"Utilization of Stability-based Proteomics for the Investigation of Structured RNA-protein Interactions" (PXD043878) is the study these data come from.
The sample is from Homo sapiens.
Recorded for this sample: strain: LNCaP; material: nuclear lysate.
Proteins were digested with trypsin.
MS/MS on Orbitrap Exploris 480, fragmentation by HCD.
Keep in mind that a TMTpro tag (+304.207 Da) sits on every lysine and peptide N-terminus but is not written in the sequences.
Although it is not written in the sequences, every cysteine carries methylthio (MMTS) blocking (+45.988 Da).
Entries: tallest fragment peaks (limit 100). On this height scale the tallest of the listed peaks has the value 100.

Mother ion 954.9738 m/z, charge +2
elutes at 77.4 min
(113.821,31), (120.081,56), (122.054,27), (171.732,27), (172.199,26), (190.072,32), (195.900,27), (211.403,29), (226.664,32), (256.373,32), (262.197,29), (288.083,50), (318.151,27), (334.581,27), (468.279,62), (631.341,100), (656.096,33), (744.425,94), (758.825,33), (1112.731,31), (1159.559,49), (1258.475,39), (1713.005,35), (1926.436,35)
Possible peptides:
#1 YYLQDGDLDVVFAS	tentative
Fragment annotation: 120.081 immonium F, 288.083 internal DGD, 468.279 b1, 631.341 b2, 744.425 b3, 1159.559 b7